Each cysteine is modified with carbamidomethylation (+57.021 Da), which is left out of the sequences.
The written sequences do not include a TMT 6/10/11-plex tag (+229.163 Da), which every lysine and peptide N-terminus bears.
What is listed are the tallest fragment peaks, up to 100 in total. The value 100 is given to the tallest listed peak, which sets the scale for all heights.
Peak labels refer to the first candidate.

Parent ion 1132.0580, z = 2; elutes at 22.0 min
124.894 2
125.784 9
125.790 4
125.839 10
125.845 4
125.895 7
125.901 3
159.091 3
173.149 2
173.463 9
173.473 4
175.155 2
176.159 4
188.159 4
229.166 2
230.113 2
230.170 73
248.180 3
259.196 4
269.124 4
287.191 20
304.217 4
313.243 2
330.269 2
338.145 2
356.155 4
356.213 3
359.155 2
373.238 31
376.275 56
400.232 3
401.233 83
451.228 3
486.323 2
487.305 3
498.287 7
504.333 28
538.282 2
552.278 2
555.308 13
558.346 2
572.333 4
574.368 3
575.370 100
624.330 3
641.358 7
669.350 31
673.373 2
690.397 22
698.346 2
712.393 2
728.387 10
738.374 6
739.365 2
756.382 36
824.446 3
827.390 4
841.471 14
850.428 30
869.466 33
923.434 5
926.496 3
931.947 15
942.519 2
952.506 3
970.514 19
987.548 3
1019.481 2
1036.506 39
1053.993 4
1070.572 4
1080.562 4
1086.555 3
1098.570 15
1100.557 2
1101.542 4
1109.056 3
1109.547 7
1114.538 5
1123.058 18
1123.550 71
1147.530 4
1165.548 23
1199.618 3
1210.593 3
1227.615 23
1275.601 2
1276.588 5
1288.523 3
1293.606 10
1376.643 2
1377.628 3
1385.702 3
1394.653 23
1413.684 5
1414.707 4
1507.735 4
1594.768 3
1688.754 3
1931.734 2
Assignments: y3 575.370, b2 401.233, whole tag 230.170, prec-NH3++ 1123.550, y1 376.275, y6 1036.506, b6 756.382, b7 869.466, b5 669.350, a2 373.238, y5 850.428, y2 504.333, b10 1227.615, y7 1165.548, y9 1394.653, y4 690.397, b1 287.191, b8 970.514, prec-H2O++ 1123.058, b9 1098.570, y14++ 931.947, a7 841.471, b4 555.308, y8 1293.606, a6 728.387, a5 641.358, b3 498.287, b6-H2O 738.374, y14-NH3++ 923.434, y8-NH3 1276.588, b11 1413.684, y10 1507.735, a9 1070.572, a1 259.196, b9-H2O 1080.562, internal-PGNS 356.155, y7-H2O 1147.530, internal-NPG 269.124, a10 1199.618, a11 1385.702, y11 1594.768, b8-H2O 952.506, y2-NH3 487.305, b10-NH3 1210.593, b13 1688.754, y9-NH3 1377.628, Imm-W 159.091, b4-NH3 538.282, y2-H2O 486.323, a8 942.519, internal-TQ 230.113, y4-NH3 673.373, y9-H2O 1376.643, y8-H2O 1275.601, y3-NH3 558.346, y6-NH3 1019.481, internal-TQE 359.155
Putative peptide: GNPGNSITQEWCDAQK - 99%
PTMs: only the fixed ones | Formula: C90[13C]8H153N25[15N]2O32S | Monoisotopic mass: 2262.1105 Da | Bond coverage: 15 of 15 | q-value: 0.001 | Source protein: Glucanase (CTHT_0031000, G0S477) | Location: 342-357 | Organism: Chaetomium thermophilum | Measured neutral mass: 2262.101 Da | Termini: one end was not made by the enzyme | Stretches of unproven order: none

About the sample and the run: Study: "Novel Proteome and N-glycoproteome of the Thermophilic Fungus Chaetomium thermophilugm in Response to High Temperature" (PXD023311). The sample was sourced from Thermochaetoides thermophila. Sample details: strain: CGMCC 3.17990; material: mycelium; medium: CCM medium; time: 3 days growth; temperature: 30, 50 and 55 °C mixed in one TMT set; fraction: 13. Protein digestion was performed with trypsin. Precursors were fragmented using HCD; instrument: Q Exactive Plus.